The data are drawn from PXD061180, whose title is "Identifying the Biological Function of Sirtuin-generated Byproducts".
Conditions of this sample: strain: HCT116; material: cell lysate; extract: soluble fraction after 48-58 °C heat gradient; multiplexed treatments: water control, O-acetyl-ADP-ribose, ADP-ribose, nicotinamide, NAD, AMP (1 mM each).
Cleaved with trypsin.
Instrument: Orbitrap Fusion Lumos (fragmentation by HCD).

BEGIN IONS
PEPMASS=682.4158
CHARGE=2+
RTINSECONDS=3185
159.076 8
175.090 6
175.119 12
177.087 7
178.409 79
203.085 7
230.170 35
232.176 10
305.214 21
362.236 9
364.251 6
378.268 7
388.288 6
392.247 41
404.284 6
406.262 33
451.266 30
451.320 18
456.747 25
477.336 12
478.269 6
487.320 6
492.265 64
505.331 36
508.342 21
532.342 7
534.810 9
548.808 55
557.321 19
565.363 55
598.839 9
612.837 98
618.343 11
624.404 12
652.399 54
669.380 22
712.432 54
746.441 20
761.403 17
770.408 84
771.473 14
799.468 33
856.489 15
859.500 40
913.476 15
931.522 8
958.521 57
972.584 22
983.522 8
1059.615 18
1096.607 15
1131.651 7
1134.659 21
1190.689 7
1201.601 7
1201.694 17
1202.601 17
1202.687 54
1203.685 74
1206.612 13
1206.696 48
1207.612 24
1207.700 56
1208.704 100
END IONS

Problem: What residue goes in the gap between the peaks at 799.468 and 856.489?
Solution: A gap of 57.021 fits glycine (G), residue mass 57.021.

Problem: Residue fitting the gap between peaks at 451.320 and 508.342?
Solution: The observed gap, 57.022, agrees with the residue mass of glycine (G), 57.021.

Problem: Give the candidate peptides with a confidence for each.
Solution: [+304.2071]-SLFFGGK[+304.2071] [almost certain]

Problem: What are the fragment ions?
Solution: 565.36: y3; 712.43: y4; 652.40: b3; 392.25: b1; 859.50: y5; 505.33: b2; 799.47: b4; 972.58: y6; 508.34: y2; 305.21: cleaved tag; 451.32: y1; 856.49: b5; 771.47: a4; 624.40: a3; 477.34: a2; 364.25: a1; 487.32: b2-H2O

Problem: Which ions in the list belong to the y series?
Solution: y1, y2, y3, y4, y5 and y6.

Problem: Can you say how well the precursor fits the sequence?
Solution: That is an error of +1.0 ppm, since the calculated m/z is 682.4151.